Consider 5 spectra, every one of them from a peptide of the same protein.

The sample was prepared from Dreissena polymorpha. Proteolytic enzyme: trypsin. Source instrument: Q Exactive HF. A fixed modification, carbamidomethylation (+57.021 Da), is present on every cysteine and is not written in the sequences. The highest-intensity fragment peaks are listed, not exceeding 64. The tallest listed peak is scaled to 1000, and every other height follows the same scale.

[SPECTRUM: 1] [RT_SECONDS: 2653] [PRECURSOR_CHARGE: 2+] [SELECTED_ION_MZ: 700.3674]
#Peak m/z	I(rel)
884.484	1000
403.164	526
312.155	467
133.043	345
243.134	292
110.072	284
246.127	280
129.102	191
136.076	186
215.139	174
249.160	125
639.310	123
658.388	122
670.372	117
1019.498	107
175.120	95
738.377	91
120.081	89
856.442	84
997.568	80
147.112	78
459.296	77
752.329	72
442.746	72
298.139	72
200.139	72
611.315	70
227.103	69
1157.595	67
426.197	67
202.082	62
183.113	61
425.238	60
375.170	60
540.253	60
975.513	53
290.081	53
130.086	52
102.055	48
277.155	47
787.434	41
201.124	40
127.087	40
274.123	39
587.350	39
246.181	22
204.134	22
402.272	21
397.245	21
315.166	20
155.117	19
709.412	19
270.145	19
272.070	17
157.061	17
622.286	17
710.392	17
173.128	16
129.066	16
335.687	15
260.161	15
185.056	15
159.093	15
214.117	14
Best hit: IECIPEAQGGVVK
Confidence in the match: high, 99%
Alternative assignments: nothing close
Peak assignments: 884.484 y9+, 403.164 b3+, 133.043 immonium C(cam), 243.134 b2+, 246.127 int CI-CO, 129.102 y1-H2O+, 215.139 a2+, 658.388 y7+, 997.568 y10+, 147.112 y1+, 459.296 y5+, 442.746 y9++, 298.139 int PEA, 227.103 int PE, 1157.595 y11+, 426.197 int PEAQ, 375.170 a3+, 290.081 int EC, 130.086 y1-NH3+, 102.055 immonium E, 787.434 y8+, 274.123 int CI, 587.350 y6+, 246.181 y2+, 402.272 y4+, 272.070 int EC-H2O, 214.117 int GGV

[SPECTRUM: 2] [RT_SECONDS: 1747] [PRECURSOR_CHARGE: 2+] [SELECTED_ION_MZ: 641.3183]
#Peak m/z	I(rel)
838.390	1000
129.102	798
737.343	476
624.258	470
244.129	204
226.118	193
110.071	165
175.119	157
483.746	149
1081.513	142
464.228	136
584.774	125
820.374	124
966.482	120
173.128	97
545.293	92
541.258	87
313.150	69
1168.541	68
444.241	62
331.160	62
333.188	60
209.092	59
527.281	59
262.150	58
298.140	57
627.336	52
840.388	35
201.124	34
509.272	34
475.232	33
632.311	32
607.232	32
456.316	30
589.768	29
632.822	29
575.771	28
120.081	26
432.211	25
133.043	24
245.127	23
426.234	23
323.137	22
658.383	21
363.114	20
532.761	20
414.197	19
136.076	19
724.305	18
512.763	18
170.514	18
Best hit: LSDKTICMASR
Confidence in the match: high, 99%
Alternative assignments: nothing close
Peak assignments: 838.390 y7+, 737.343 y6+, 624.258 y5+, 244.129 int DK, 175.119 y1+, 483.746 y8++, 1081.513 y9+, 464.228 y4+, 584.774 y10++, 820.374 y7-H2O+, 966.482 y8+, 173.128 a2+, 545.293 b5+, 541.258 y9++, 313.150 int SDK-H2O, 1168.541 y10+, 444.241 b4+, 331.160 int SDK, 333.188 y3+, 527.281 b5-H2O+, 262.150 y2+, 298.140 b3-H2O+, 201.124 b2+, 475.232 b8++, 632.311 p-H2O++, 607.232 y5-NH3+, 575.771 y10-H2O++, 432.211 int SDKT, 133.043 immonium C(cam), 245.127 y2-NH3+, 426.234 b4-H2O+, 658.383 b6+, 363.114 int CMA

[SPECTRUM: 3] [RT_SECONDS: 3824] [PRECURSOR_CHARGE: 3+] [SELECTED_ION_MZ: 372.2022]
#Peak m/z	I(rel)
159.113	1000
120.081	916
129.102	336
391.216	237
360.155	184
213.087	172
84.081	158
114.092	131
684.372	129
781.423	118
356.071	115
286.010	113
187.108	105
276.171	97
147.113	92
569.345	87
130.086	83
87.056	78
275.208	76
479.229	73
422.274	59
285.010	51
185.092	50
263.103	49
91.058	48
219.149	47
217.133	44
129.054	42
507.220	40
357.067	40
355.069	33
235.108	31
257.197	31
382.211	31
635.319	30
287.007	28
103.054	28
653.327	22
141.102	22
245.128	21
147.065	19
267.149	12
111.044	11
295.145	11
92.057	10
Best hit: SVFPDFFKK
Confidence in the match: high, 99%
Alternative assignments: nothing close
Peak assignments: 159.113 a2+, 120.081 immonium F, 129.102 y1-H2O+, 391.216 y6++, 360.155 int FPD, 213.087 int PD, 84.081 immonium K-NH3, 684.372 y5+, 781.423 y6+, 187.108 b2+, 276.171 int FK, 147.113 y1+, 569.345 y4+, 130.086 y1-NH3+, 275.208 y2+, 422.274 y3+, 185.092 int PD-CO, 263.103 int DF, 217.133 int FP-CO, 507.220 int FPDF, 235.108 int DF-CO, 257.197 y2-H2O+, 382.211 y6-H2O++, 635.319 int PDFFK, 245.128 int FP, 267.149 int FF-CO, 295.145 int FF

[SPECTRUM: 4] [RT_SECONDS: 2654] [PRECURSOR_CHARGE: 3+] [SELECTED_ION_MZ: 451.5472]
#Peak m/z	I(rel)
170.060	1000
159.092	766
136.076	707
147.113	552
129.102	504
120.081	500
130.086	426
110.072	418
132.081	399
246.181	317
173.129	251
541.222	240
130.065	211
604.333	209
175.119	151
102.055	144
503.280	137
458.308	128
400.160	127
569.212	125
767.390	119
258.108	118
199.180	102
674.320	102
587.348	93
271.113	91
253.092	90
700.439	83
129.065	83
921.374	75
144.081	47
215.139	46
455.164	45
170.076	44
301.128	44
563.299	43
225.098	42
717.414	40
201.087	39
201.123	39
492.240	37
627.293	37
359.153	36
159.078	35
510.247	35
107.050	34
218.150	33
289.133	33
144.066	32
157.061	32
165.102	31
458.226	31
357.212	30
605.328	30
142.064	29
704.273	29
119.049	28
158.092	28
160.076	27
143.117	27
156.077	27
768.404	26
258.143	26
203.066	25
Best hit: WFDHYTGAEVK
Confidence in the match: high, 99%
Alternative assignments: nothing close
Peak assignments: 159.092 immonium W, 136.076 immonium Y, 147.113 y1+, 129.102 y1-H2O+, 120.081 immonium F, 130.086 y1-NH3+, 110.072 immonium H, 246.181 y2+, 604.333 y6+, 102.055 immonium E, 503.280 y5+, 400.160 int FDH, 767.390 y7+, 258.108 int GAE, 253.092 int DH, 129.065 int GA, 301.128 int HY, 225.098 int DH-CO, 201.087 int AE, 359.153 int TGAE, 159.078 int TG, 510.247 y9++, 357.212 y3-H2O+

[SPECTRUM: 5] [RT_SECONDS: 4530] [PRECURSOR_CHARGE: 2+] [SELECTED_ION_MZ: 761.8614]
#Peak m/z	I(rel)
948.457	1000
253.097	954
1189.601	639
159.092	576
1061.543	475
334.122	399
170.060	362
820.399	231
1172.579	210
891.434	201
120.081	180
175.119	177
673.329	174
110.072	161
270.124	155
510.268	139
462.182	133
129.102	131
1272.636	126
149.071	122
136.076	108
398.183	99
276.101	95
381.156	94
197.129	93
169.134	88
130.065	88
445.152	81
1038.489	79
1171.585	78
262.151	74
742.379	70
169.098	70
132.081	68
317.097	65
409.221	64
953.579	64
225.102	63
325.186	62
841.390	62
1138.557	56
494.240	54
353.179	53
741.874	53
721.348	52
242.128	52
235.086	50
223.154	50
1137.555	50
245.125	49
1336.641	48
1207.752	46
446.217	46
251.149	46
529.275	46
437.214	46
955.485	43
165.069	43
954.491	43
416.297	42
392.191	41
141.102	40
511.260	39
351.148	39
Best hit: WM[Oxidation]QLGAFYTFSR
Confidence in the match: high, 99%
Alternative assignments: nothing close
Peak assignments: 948.457 y8+, 1189.601 y10+, 159.092 immonium W, 1061.543 y9+, 334.122 b2+, 820.399 y6+, 1172.579 y10-NH3+, 891.434 y7+, 120.081 immonium F, 175.119 y1+, 673.329 y5+, 270.124 b2-CH4SO+, 510.268 y4+, 462.182 b3+, 1272.636 y11-CH4SO+, 136.076 immonium Y, 398.183 b3-CH4SO+, 276.101 int M[Oxidation]Q, 445.152 b3-NH3+, 1171.585 y10-H2O+, 262.151 y2+, 409.221 y3+, 245.125 y2-NH3+, 1336.641 y11+, 446.217 y7++, 437.214 y7-H2O++, 392.191 y3-NH3+

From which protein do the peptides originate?
Maltase (DPMN_083432, A0A9D3Y8W0).